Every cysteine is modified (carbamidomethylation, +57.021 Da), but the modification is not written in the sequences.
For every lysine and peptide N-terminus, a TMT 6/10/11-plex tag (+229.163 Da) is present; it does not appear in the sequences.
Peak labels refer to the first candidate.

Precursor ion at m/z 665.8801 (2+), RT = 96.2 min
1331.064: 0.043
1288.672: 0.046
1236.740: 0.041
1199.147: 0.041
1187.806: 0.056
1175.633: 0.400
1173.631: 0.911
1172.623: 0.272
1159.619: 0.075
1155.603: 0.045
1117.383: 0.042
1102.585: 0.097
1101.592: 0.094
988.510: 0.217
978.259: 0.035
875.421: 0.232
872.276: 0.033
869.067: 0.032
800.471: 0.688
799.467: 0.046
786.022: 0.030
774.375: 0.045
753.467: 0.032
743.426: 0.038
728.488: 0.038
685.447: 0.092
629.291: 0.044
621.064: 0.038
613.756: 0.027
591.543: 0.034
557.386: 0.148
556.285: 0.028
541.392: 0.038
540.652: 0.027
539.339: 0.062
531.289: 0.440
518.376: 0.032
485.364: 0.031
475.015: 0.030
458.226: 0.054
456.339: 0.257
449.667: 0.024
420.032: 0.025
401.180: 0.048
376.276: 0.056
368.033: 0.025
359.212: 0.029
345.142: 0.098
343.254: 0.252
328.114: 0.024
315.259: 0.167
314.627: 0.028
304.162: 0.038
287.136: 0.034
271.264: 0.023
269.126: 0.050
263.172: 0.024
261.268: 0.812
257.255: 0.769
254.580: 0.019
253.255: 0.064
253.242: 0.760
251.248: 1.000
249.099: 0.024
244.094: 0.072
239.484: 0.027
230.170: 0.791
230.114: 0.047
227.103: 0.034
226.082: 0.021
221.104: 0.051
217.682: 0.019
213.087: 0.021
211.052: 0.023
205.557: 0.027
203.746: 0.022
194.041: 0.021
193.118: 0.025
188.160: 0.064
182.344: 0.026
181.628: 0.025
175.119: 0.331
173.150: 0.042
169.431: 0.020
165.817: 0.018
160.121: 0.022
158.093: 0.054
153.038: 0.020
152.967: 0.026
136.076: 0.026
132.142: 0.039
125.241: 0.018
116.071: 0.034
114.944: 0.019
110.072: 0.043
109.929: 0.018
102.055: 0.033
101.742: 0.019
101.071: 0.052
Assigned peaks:
175.119,y1
304.162,y2
531.289,y4
774.375,y6
875.421,y7
988.510,y8
343.254,b1
456.339,b2
557.386,b3
685.447,b4
800.471,b5
158.093,y1-NH3
287.136,y2-NH3
401.180,y3-NH3
629.291,y5-NH3
315.259,a1
345.142,int TQD
458.226,int ITQD
101.071,imm. Q
102.055,imm. E
230.170,tag ion
Likeliest peptide: LITQDINER
Assignment confidence: 99%
Alternative assignments: none
Mods: only the fixed ones | Elemental formula: C54[13C]4H100N15[15N]O19 | Error: +0.1 ppm | Matched intensity: 36% | Bonds covered: 7 of 8 | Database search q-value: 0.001 | Source protein: Dystonin (MGAL_10B005240, A0A8B6H9N8) | Position in protein: 2805-2813 | Protein's organism: Mytilus galloprovincialis

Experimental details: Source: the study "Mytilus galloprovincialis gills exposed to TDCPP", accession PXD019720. The sample originates from Mytilus galloprovincialis. The sample: run type: fraction series; material: gills; mixed conditions: control, solvent control (acetone) and TDCPP 10 µg/L at 7 and 28 days; extract: high pH reversed-phase peptide fraction; fraction: fraction 3. The digest was prepared with trypsin. Instrument = LTQ Orbitrap Elite.